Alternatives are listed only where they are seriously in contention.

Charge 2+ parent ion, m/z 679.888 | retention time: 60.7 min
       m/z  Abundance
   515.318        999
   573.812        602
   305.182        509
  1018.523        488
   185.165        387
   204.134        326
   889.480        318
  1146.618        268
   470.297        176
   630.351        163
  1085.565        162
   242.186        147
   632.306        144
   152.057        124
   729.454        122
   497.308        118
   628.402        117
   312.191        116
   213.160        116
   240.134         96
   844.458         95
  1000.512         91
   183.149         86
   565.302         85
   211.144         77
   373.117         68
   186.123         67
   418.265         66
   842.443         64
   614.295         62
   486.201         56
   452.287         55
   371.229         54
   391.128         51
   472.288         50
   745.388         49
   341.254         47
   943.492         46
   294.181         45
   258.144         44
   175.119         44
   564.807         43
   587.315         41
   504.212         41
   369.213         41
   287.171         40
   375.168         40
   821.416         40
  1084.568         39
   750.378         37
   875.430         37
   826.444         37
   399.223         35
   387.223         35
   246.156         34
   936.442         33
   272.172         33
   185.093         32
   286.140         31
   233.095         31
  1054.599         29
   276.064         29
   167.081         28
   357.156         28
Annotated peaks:
204.134 y_2 +GK
305.182 y_3 +T
418.265 y_4 +L
515.318 y_5 +P
628.402 y_6 +L
729.454 y_7 +T
889.480 y_8 +C[Carbamidomethyl]
1018.523 y_9 +E
1146.618 y_10 +K
573.812 y_10 2+
630.351 y_11 2+ +L
213.160 b_2 +VL
341.254 b_3 +K
470.297 b_4 +E
844.458 b_7 +C[Carbamidomethyl]TL
1054.599 b_9 +PL
186.123 y_2-H2O
287.171 y_3-H2O
497.308 y_5-H2O
1000.512 y_9-H2O
564.807 y_10-H2O 2+
565.302 y_10-NH3 2+
452.287 b_4-H2O
826.444 b_7-H2O
185.165 a_2
183.149 int(LP-CO)
211.144 int(LP)
240.134 int(KE-H2O)
242.186 int(LK)
258.144 int(KE)
294.181 int(TLP-H2O)
312.191 int(TLP)
357.156 int(C[Carbamidomethyl]TL-H2O)
369.213 int(PLTG)
371.229 int(LKE)
373.117 int(EC[Carbamidomethyl]T-H2O)
375.168 int(C[Carbamidomethyl]TL)
391.128 int(EC[Carbamidomethyl]T)
504.212 int(EC[Carbamidomethyl]TL)
Peptide: VLKEC[Carbamidomethyl]TLPLTGK
Confidence: secure, 99%
Elemental formula: C60H107N15O18S; Calculated monoisotopic mass: 1357.7639 Da; Intensity explained: 83%; Backbone bonds with an ion: 10 of 11; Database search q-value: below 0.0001; From protein: 3-oxoadipate CoA-succinyl transferase, beta subunit (dxnH, Q5LNX0); Residues: 153-164; Taxon: Ruegeria pomeroyi; Neutral mass: 1357.761 Da; Stretches of unproven order: G11-K12

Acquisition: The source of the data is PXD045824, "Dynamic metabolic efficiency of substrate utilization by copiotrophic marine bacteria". The study covers Alteromonas macleodii and Ruegeria pomeroyi DSS-3. Conditions of this sample: strain: DSS-3; material: cells; medium: glucose + acetate. Digestion enzyme: trypsin. Source instrument: Orbitrap Fusion.